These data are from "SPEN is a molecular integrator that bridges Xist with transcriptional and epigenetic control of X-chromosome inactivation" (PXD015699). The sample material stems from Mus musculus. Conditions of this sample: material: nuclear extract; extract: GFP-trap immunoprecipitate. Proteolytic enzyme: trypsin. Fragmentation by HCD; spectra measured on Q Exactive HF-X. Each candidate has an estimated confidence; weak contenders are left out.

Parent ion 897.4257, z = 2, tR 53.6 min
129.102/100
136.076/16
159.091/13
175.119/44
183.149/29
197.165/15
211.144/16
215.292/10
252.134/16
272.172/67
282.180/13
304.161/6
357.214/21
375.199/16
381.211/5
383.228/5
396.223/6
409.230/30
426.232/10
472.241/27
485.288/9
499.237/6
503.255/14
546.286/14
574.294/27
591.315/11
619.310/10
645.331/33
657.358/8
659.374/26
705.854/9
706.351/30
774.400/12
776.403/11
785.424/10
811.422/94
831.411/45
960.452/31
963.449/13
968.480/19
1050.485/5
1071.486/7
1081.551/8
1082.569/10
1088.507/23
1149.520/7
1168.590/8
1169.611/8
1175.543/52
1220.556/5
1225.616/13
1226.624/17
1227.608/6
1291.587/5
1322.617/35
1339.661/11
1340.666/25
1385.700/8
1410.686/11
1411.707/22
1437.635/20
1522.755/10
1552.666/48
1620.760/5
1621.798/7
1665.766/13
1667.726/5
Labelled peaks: 159.09 = immonium W | 175.12 = y1 | 304.16 = y2 | 357.21 = b3 | 375.20 = y3 | 472.24 = b4 | 503.26 = y4 | 574.29 = y5 | 591.32 = a5 | 619.31 = b5 | 645.33 = y6 | 831.41 = y7 | 960.45 = y8 | 963.45 = b8 | 1071.49 = y9-NH3 | 1088.51 = y9 | 1149.52 = b9 | 1175.54 = y10 | 1220.56 = b10 | 1291.59 = b11 | 1322.62 = y11 | 1437.64 = y12 | 1552.67 = y13 | 1665.77 = y14
Proposed peptide: KIDDFSQEWAAQAER (0.99)
PTMs: none
Elemental formula: C78H116N22O27
Calculated monoisotopic mass: 1792.8380 Da
From protein: DNA-directed RNA polymerase I subunit RPA1 (Polr1a, O35134)
Species: Mus musculus